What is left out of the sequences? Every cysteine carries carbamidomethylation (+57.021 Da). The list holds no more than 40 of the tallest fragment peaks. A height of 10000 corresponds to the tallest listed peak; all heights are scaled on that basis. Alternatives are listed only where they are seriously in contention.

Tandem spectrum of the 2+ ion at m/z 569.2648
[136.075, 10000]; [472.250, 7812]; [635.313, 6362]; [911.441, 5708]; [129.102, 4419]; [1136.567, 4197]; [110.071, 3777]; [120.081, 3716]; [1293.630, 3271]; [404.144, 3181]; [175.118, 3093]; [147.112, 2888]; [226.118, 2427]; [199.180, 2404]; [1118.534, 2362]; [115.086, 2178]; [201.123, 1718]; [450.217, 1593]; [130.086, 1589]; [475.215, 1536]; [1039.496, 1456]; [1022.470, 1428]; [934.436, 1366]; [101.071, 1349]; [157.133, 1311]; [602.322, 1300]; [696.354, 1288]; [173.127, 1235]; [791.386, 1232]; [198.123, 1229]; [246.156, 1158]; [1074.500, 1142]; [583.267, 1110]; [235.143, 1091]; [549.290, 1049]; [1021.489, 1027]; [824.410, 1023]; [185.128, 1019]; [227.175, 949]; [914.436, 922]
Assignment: [Gln->pyro-Glu]-QEYVYPEAR
Estimated probability: 99%
PTMs: cyclisation to pyroglutamate on the N-terminus
Mass error: +1.1 ppm
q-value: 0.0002
Protein match: Calcium uniporter protein, mitochondrial (MCU, Q8NE86)
Protein positions: 287-295
Species: Homo sapiens
Precursor neutral mass: 1136.515 Da
Order taken from the database: Q1-Y3, P6-E7
Matched peaks:
imm Y: 136.075
y4: 472.250
y5: 635.313
b3: 404.144
y1: 175.118
imm Q: 101.071
y2: 246.156

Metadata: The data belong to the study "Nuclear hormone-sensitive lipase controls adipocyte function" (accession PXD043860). Material from Homo sapiens was analysed. Peptides were generated by digestion with trypsin. Run on Q Exactive. The peak lists were processed by MaxQuant, which moves fragments of known charge to their 1+ m/z.